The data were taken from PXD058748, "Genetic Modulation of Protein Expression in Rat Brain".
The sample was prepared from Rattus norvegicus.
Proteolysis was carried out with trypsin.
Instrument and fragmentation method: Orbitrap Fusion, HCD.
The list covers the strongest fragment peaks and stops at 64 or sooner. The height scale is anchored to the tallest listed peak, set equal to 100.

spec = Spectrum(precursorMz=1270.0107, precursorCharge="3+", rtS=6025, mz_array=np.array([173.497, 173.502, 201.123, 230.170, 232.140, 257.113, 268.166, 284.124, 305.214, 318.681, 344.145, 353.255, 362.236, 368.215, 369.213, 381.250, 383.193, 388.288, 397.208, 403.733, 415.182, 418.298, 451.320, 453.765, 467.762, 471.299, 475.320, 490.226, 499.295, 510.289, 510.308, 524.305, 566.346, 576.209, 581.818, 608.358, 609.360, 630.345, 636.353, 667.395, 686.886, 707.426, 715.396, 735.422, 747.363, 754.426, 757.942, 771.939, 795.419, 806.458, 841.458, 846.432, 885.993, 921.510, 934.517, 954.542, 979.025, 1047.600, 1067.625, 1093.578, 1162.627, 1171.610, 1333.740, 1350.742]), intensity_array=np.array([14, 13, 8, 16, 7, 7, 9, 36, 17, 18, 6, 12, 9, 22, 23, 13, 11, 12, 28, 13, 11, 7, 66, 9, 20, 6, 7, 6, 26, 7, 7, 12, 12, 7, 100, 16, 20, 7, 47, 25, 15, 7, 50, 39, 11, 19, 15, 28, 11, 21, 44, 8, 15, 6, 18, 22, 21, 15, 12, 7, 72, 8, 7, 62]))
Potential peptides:
- (+304.21)-GHHVAQLDPLGILDADLDSSVPADIISSTDK(+304.21) [confident, 99%]
Calculated monoisotopic mass: 3807.0187 Da; Precursor mass error: -2.2 ppm; Matched intensity: 84%; Bonds covered: 23 of 30; From protein: 2-oxoglutarate dehydrogenase complex component E1 (Ogdh, Q5XI78); Protein positions: 141-171; Precursor neutral mass: 3807.010 Da
Peak identities:
201.123: internal IS
268.166: internal PLG
284.124: internal PAD
305.214: cleaved tag
318.681: b3^2
344.145: internal DLD
362.236: b1
368.215: b4^2
381.250: internal PLGI
383.193: internal DPLG
397.208: internal PADI
403.733: b5^2
415.182: internal LDAD
451.320: y1
467.762: b6^2
471.299: a2
499.295: b2
510.289: internal PADII
524.305: b7^2
566.346: y2
581.818: b8^2
608.358: a3
609.360: internal PLGILD
630.345: b9^2
636.353: b3
667.395: y3
686.886: b10^2
707.426: a4
715.396: b11^2
735.422: b4
754.426: y4
771.939: b12^2
806.458: b5
841.458: y5
885.993: b14^2
921.510: b15^2
934.517: b6
954.542: y6
979.025: b16^2
1047.600: b7
1067.625: y7
1162.627: b8
1171.610: b20-17^2
1350.742: y10